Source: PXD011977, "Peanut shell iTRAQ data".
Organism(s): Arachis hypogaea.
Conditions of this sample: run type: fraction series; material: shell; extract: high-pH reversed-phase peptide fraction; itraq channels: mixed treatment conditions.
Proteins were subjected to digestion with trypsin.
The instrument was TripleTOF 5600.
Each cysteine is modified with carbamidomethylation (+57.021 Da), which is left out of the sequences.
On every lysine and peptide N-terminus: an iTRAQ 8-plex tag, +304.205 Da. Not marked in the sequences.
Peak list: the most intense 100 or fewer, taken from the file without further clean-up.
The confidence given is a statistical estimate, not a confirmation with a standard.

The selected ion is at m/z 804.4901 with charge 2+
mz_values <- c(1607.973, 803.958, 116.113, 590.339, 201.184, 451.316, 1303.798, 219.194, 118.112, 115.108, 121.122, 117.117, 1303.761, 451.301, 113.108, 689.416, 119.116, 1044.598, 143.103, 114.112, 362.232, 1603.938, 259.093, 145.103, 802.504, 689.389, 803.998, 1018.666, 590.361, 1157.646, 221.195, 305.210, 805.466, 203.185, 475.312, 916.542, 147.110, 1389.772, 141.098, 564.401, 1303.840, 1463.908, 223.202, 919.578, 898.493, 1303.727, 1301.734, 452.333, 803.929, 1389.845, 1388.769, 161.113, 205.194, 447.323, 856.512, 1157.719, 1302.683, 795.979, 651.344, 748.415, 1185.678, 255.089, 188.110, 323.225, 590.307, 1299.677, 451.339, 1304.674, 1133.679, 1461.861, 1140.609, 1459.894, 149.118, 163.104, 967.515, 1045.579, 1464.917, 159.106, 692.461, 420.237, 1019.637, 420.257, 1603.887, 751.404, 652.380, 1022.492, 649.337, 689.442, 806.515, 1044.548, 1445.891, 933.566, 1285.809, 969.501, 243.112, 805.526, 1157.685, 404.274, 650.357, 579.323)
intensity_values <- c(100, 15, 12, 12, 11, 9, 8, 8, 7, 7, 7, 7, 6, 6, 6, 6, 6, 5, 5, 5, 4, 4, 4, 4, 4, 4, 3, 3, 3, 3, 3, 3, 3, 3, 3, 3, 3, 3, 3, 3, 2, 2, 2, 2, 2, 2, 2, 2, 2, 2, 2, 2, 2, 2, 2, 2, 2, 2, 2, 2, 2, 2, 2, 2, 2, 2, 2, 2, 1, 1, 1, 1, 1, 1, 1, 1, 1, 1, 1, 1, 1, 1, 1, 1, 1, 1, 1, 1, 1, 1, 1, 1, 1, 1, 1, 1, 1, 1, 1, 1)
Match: GLDVINQIK (almost certain)
Calculated mass: 1606.9868 Da; Precursor error: -13.1 ppm; Matched intensity: 30%; Cleavages seen: 8 of 8; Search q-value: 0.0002; Observed mass: 1606.966 Da; Stretches of unproven order: none
Marked peaks: reporter ion = 113.108, reporter ion = 114.112, reporter ion = 115.108, reporter ion = 116.113, reporter ion = 117.117, reporter ion = 118.112, reporter ion = 119.116, reporter ion = 121.122, cleaved tag = 305.210, b1 = 362.232, a2 = 447.323, y1 = 451.316, b2 = 475.312, y2 = 564.401, b3 = 590.339, b4 = 689.416, y3 = 692.461, p-17^2+ = 795.979, b5 = 802.504, y4 = 806.515, b6 = 916.542, y5 = 919.578, y6 = 1018.666, b7 = 1044.598, y7 = 1133.679, b8 = 1157.685